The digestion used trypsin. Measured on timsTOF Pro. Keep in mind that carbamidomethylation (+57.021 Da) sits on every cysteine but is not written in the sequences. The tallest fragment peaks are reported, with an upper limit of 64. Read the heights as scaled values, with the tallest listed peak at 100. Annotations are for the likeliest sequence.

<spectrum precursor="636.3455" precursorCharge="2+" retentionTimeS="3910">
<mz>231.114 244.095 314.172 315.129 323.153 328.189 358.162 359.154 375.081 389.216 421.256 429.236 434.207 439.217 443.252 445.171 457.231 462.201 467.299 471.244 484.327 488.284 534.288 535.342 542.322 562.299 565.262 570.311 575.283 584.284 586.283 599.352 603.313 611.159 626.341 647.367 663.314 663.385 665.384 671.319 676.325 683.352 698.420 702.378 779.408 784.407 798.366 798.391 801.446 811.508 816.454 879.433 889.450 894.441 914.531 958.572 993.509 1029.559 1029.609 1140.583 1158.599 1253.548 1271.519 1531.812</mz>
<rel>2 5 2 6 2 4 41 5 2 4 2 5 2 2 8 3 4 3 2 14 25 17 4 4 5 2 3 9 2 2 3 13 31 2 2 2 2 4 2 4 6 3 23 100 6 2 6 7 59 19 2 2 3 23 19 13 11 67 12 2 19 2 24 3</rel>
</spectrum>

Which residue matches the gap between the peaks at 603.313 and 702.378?
A gap of 99.065 fits valine (V), residue mass 99.068.

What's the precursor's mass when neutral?
The expression (m/z − 1.00728) × 2 evaluates to 1270.676 Da.

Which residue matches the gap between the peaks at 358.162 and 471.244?
The gap equals 113.082 and corresponds to leucine or isoleucine (L/I), which has a residue mass of 113.084.

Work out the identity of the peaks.
| m/z | ion |
|---|---|
| 389.216 | y3 |
| 488.284 | y4 |
| 603.313 | y5 |
| 702.378 | y6 |
| 801.446 | y7 |
| 914.531 | y8 |
| 1029.559 | y9 |
| 1158.599 | y10 |
| 358.162 | b3 |
| 471.244 | b4 |
| 570.311 | b5 |
| 784.407 | b7 |
| 586.283 | y5-NH3 |
| 1140.583 | y10-H2O |
| 443.252 | a4 |
| 542.322 | a5 |
| 314.172 | int VVD |
| 328.189 | int DLV |
| 457.231 | int EDLV |

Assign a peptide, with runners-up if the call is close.
IEDLVVDVVDR
Assignment confidence: high, 99%

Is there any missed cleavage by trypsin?
No missed sites.

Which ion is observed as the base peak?
m/z 702.378 corresponds to y6, i.e. the last 6 residues (VDVVDR), charge 1+.

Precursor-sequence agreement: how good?
The deviation from the calculated m/z of 636.3457 is -0.3 ppm.